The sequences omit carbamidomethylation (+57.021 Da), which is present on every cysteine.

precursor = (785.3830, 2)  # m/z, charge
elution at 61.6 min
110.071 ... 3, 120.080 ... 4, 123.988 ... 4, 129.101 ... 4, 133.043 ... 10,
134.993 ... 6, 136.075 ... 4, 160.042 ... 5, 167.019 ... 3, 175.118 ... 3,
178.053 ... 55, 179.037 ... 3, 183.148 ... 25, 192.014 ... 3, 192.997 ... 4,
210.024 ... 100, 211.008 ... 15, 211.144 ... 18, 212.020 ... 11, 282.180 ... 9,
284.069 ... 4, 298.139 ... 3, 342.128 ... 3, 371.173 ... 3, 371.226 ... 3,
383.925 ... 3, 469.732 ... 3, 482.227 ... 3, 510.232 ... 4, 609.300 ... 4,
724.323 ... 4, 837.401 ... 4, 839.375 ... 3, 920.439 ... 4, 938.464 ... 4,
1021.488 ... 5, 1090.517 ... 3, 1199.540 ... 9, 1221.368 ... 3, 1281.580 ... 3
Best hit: VTGDHVDLTTCPLAA (confidence 90%)
Mods: only the fixed ones
Bonds covered: 6 of 14
From protein: Cystatin-M (CST6, Q15828)
Location: 103-117
Organism: Homo sapiens
Precursor neutral mass: 1568.751 Da
Order not fixed by the main ion series: V1-H5, T10-C11, P12-A15
Matched peaks: 133.043 imm C(cam), 1199.540 b11+, 1021.488 b10-H2O+, 837.401 b8+, 510.232 b5+, 724.323 b7+, 938.464 b9+, 609.300 b6+, 920.439 b9-H2O+, 110.071 imm H, 371.226 y4+, 469.732 b9++

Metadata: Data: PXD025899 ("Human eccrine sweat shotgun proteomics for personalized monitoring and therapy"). The sample comes from Homo sapiens. Experimental condition: run type: pooled QC. The protease here was trypsin. The measurements used Q Exactive Plus as the mass spectrometer and HCD for fragmentation.